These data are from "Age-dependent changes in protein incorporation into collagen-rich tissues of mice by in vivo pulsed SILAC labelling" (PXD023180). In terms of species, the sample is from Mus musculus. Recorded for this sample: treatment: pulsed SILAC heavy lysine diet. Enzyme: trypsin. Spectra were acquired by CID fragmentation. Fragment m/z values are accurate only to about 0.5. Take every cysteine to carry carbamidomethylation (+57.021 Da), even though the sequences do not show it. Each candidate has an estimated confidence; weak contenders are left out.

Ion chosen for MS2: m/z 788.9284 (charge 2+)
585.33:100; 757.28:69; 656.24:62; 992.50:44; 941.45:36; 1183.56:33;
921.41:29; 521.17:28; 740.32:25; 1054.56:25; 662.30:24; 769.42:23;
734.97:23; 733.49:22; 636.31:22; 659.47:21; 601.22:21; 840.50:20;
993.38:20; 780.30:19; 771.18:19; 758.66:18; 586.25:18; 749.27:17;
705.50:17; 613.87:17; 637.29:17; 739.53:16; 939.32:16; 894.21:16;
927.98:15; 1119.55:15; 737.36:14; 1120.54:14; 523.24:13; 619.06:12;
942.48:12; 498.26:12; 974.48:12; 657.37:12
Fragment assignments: 585.33: y5; 656.24: y6 +A; 769.42: y7 +L; 840.50: y8 +A; 941.45: y9 +T; 1054.56: y10 +I; 1183.56: y11 +E; 659.47: y12 2+ +K[Label:13C(6)]; 523.24: b4; 636.31: b5 +I; 737.36: b6 +T; 921.41: b8 +AL; 992.50: b9 +A; 974.48: b9-H2O; 586.25: y5 M+1; 657.37: y6 M+1; 942.48: y9 M+1; 993.38: b9 M+1
Proposed peptides: {"MQK[Label:13C(6)]EITALAPSTM[Oxidation]K[Label:13C(6)]": "likely, 65%", "MQK[Label:13C(6)]EITALAP[Oxidation]STMK[Label:13C(6)]": "unlikely, 30%"}
Same sequence; the site is what is uncertain.
Precursor neutral mass: 1575.842 Da